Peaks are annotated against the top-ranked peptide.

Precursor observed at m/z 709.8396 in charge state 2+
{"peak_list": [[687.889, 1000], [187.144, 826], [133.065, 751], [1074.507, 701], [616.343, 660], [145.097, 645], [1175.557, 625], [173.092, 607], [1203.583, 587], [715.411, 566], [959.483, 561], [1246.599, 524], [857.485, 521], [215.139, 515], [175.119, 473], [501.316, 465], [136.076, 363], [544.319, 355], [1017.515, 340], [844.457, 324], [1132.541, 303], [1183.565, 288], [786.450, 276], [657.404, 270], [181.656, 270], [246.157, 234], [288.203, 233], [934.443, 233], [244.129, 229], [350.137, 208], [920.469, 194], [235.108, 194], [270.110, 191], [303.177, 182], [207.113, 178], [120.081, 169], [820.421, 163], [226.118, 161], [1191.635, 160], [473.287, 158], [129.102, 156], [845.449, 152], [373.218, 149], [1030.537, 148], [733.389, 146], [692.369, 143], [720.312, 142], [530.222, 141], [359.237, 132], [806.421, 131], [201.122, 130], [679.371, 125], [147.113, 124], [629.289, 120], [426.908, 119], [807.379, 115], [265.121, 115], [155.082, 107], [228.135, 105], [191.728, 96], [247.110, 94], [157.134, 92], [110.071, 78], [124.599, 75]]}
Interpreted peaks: y1 +R (175.12) | y2 +A (246.16) | y3 +I (359.24) | y5 +AA (501.32) | y6 +D (616.34) | y7 +V (715.41) | y8 +E (844.46) | y9 +D (959.48) | y10 +D (1074.51) | y11 +T (1175.56) | y12 +A (1246.60) | b2 +TA (173.09) | b3 +A (244.13) | b2-H2O (155.08) | b3-H2O (226.12) | a2 (145.10)
Best candidate: TAATDDEVDAAIAR (firm)
Monoisotopic mass: 1417.6685 Da | Precursor mass error: -2.7 ppm | Share of listed intensity explained: 38% | Backbone bonds with an ion: 11 of 13 | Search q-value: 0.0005 | Protein match: Succinate-semialdehyde dehydrogenase [NADP(+)] 1 (gabD1, P9WNX9) | Order taken from the database: T1-A2

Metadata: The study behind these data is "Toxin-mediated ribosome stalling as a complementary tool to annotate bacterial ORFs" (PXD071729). The sample analysed here came from Mycobacterium tuberculosis H37Rv. The digest was prepared with trypsin. The peptides were measured on Orbitrap Eclipse.